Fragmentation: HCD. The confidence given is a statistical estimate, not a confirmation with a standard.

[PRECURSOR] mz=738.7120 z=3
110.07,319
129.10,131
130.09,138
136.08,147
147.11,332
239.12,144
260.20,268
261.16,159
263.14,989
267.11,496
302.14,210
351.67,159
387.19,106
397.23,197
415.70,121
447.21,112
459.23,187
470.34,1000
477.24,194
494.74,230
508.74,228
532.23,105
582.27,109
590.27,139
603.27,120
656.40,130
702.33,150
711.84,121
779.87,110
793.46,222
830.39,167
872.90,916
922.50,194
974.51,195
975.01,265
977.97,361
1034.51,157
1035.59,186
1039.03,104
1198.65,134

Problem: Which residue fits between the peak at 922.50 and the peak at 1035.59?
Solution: Observed 113.09, residue mass 113.08, matched to leucine or isoleucine (L/I).

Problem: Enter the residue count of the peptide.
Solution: Residues: 20.

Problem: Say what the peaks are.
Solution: immonium H = 110.07; y1-H2O = 129.10; y1-NH3 = 130.09; immonium Y = 136.08; y1 = 147.11; a2 = 239.12; y2 = 260.20; b2 = 267.11; b6 2+ = 302.14; b7 2+ = 351.67; b8 2+ = 387.19; y7 2+ = 397.23; b9 2+ = 415.70; y4 = 470.34; b10 2+ = 508.74; b5 = 532.23; b11 2+ = 590.27; b6 = 603.27; y6 = 656.40; b7 = 702.33; b14 2+ = 779.87; y7 = 793.46; b9 = 830.39; b16 2+ = 872.90; y8 = 922.50; y18 2+ = 974.51; y18 2+ iso1 = 975.01; b18 2+ = 977.97; b19 2+ = 1034.51; y9 = 1035.59; y19 2+ = 1039.03; y10 = 1198.65

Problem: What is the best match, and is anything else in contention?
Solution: HEAGHAVAGWYLEHADPLLK
Confidence: 0.99

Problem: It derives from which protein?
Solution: Mitochondrial inner membrane m-AAA protease component AFG3L2 (AFG3L2, Q9Y4W6), residues 574 to 593.

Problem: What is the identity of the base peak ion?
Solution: mz=470.34; ion=y4; description=the last 4 residues (PLLK), charge 1+